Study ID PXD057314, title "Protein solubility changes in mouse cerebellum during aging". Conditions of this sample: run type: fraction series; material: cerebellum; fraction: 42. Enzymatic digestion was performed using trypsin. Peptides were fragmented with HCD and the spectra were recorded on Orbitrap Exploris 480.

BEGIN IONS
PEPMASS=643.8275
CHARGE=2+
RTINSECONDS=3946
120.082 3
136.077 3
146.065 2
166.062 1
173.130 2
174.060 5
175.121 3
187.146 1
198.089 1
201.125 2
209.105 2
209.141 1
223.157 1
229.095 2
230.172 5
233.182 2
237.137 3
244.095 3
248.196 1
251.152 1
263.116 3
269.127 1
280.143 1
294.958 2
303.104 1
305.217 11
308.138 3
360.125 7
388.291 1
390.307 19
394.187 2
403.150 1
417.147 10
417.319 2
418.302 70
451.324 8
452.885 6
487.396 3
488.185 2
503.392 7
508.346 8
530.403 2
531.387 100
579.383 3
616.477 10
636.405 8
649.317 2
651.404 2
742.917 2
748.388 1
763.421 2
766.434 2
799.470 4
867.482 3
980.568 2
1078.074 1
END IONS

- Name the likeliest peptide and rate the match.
  [Acetyl]-MEGGAYGAGK[TMTpro]
How sure: secure

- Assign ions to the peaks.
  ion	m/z
intact tag	305.217
b4	417.147
y4	636.405
y1	451.324
y2	508.346
b3	360.125
b1	174.060
y5	799.470
Y immonium	136.077
y3	579.383
a1	146.065
b5	488.185
b2	303.104